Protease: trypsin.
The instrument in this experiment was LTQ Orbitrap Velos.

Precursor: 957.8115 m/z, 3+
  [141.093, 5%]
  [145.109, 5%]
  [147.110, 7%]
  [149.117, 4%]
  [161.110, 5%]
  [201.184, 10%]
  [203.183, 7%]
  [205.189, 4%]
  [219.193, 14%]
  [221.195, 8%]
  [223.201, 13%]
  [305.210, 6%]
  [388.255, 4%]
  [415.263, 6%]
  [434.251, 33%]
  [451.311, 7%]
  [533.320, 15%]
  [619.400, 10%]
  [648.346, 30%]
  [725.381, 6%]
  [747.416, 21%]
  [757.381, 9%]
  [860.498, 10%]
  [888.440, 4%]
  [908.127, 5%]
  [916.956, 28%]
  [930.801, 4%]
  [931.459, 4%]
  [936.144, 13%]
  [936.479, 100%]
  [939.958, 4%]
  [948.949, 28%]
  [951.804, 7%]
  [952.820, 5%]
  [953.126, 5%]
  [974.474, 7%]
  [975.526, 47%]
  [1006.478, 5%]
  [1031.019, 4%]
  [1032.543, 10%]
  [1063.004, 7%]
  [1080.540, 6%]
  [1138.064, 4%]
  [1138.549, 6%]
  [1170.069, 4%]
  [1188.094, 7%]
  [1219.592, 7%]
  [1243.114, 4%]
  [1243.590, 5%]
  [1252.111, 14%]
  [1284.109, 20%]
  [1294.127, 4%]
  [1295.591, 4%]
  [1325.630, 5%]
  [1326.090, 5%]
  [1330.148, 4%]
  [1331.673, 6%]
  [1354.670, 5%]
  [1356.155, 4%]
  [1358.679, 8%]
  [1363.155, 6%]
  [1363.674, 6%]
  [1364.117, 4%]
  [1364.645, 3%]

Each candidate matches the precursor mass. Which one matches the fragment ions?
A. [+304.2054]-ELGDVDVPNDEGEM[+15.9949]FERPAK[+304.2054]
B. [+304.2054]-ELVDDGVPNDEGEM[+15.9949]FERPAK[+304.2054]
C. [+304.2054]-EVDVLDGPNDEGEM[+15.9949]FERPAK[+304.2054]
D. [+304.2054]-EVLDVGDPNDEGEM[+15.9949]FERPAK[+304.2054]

[+304.2054]-EVDVLDGPNDEGEM[+15.9949]FERPAK[+304.2054], option C. Matched b and y ions by option: 8 for A, 8 for B, 17 for C and 12 for D.

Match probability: 0.99
Identified fragments:
451.311 → y1
619.400 → y3
388.255 → y4++
757.381 → y10++
948.949 → y14++
1006.478 → y15++
1063.004 → y16++
1170.069 → y18++
1219.592 → y19++
434.251 → b1
533.320 → b2
648.346 → b3
747.416 → b4
860.498 → b5
975.526 → b6
1032.543 → b7
1358.679 → b10
725.381 → y10-CH4SO++
916.956 → y14-CH4SO++
939.958 → y14-H2O++
936.479 → parent-CH4SO+++
951.804 → parent-H2O+++
305.210 → tag ion